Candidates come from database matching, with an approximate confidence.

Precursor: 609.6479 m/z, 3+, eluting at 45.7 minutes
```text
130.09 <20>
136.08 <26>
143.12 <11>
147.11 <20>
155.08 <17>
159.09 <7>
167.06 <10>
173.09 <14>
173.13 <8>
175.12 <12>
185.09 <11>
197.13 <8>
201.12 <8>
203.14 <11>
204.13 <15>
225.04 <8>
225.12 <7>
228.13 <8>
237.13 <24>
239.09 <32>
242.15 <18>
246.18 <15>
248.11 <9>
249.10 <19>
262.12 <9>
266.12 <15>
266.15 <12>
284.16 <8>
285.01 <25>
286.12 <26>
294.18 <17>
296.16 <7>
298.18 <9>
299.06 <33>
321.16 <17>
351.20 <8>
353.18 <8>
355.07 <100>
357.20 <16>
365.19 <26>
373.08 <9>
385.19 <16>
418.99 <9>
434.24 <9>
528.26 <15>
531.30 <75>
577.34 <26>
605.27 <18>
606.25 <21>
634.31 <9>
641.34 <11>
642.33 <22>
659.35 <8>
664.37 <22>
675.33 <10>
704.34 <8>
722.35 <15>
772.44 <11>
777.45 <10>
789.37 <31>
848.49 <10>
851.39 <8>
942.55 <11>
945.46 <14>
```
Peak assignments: 130.09 y1-NH3, 147.11 y1, 197.13 y3^2+, 248.11 b2-H2O, 249.10 b2-NH3, 266.12 b2, 266.15 int(PSV-H2O), 284.16 int(PSV), 294.18 y2, 298.18 int(LSP), 577.34 y5, 605.27 b5-H2O, 606.25 b5-NH3, 664.37 y6, 704.34 b6-H2O, 722.35 b6, 777.45 y7, 848.49 y8, 851.39 b7
Sequence: QHLEDVEQALSPSVFK - 0.99
Chemical formula: C81H127N21O27
Precursor mass error: +0.5 ppm
Matched intensity: 26%
Backbone bonds with an ion: 10 of 15
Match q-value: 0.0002
Measured neutral mass: 1825.922 Da
Stretches of unproven order: Q1-H2, L3-V6, P12-S13

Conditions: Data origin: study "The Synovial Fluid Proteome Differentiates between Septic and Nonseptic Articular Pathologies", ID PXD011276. The specimen is from Equus caballus. The sample: material: synovial fluid; health: osteochondrosis; extract: ProteoMiner low-abundance protein enrichment, on-bead tryptic digest. The proteins underwent trypsin digestion. Spectra were acquired on Q Exactive.